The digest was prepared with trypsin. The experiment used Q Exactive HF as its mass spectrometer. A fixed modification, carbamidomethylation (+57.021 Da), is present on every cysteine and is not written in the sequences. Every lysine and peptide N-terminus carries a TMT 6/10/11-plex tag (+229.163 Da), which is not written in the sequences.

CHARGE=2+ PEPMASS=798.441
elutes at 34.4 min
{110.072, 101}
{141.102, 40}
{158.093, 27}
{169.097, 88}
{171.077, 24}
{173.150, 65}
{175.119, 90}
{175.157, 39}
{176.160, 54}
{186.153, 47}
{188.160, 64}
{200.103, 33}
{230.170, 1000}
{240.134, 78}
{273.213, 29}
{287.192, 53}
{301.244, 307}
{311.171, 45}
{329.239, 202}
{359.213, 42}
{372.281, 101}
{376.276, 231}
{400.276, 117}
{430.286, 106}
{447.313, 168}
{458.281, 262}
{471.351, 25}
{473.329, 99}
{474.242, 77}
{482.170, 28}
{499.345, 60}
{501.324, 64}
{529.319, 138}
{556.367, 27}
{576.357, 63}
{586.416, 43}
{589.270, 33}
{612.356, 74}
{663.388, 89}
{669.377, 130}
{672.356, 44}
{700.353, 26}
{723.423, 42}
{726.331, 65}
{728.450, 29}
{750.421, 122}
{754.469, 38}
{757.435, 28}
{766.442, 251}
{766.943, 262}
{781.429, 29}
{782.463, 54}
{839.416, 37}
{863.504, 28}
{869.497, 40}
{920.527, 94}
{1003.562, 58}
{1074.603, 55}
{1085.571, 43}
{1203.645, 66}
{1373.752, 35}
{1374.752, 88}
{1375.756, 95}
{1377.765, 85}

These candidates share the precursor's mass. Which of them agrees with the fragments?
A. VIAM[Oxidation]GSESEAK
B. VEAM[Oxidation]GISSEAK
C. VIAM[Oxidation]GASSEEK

(B)
b and y ions matched in the spectrum: 5 for A, 10 for B and 2 for C.

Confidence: confident
Annotated peaks:
* 230.170 = tag ion
* 301.244 = a1
* 329.239 = b1
* 376.276 = y1
* 430.286 = a2
* 447.313 = y2
* 458.281 = b2
* 501.324 = a3
* 529.319 = b3
* 576.357 = y3
* 612.356 = b4-CH4SO
* 663.388 = y4
* 669.377 = b5-CH4SO
* 750.421 = y5
* 766.442 = parent-CH4SO 2+
* 766.943 = parent-CH4SO 2+ 13C
* 782.463 = b6-CH4SO
* 863.504 = y6
* 869.497 = b7-CH4SO
* 920.527 = y7
* 1003.562 = y8-CH4SO
* 1074.603 = y9-CH4SO
* 1085.571 = b9-CH4SO
* 1203.645 = y10-CH4SO